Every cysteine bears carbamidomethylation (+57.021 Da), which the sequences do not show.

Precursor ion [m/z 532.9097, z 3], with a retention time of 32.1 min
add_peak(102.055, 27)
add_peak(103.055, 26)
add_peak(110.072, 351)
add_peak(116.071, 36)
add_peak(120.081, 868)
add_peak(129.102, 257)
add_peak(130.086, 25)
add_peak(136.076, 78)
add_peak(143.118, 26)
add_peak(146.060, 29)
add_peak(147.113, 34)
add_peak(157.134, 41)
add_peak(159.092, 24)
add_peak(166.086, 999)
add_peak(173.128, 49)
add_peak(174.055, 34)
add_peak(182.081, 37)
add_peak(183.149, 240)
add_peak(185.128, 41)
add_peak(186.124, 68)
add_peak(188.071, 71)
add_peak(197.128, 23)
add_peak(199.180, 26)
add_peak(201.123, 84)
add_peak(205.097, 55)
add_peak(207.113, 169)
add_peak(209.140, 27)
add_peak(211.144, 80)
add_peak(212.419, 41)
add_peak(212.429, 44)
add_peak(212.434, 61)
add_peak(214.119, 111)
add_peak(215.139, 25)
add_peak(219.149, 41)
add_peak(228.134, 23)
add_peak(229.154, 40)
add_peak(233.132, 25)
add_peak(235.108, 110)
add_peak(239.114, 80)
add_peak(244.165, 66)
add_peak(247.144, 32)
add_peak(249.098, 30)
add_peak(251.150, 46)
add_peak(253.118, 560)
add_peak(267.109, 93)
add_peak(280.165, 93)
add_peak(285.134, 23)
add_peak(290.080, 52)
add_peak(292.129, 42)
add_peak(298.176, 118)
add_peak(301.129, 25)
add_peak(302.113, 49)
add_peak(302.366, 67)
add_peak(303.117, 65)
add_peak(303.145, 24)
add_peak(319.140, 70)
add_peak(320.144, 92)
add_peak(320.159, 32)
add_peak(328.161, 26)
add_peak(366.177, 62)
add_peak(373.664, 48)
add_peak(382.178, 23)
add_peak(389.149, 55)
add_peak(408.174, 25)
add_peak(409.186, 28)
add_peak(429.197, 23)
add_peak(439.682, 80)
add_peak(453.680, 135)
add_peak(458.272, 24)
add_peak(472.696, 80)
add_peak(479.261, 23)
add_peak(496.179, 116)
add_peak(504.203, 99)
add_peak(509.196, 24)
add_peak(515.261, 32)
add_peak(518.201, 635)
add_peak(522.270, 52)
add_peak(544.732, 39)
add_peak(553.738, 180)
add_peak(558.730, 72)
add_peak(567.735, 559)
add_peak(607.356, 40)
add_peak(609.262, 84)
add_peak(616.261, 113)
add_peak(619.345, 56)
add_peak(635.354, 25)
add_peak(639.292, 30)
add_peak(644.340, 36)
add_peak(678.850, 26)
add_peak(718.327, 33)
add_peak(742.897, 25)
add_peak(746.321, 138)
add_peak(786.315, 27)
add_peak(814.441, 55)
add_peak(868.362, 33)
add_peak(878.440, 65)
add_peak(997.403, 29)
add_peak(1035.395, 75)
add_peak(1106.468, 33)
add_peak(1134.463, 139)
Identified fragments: 166.086 y1, 253.118 y2, 267.109 b2, 496.179 b4, 609.262 b5, 746.321 b6, 373.664 b6++, 453.680 b7++, 1035.395 b8, 518.201 b8++, 1134.463 b9, 567.735 b9++, 616.261 b10++, 235.108 y2-H2O, 249.098 b2-H2O, 509.196 b8-H2O++, 558.730 b9-H2O++, 239.114 a2, 718.327 a6, 1106.468 a9, 173.128 int(IS-CO), 183.149 int(PI-CO), 197.128 int(VP), 201.123 int(IS), 211.144 int(PI), 251.150 int(LH), 280.165 int(PIS-H2O), 290.080 int(CE), 298.176 int(PIS), 366.177 int(DLH), 389.149 int(CEV), 102.055 imm. E, 110.072 imm. H, 120.081 imm. F
Sequence: HENDLHCEVPISF - 0.99
Mods: only the fixed ones | Calculated mass: 1595.7038 Da | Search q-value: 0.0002 | Source protein: Chaperone protein DnaJ (dnaJ, P50025) | Order not shown by the fragments: H1-E2, N3-D4

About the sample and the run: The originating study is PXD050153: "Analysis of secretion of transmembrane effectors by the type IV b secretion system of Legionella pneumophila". Species sampled: Legionella pneumophila. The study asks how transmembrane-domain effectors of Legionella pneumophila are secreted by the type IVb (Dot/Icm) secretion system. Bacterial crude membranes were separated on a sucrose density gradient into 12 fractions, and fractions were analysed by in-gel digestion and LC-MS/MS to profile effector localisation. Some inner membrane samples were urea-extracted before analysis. Peptides were produced with trypsin as the protease. MS/MS on Q Exactive, fragmentation by HCD.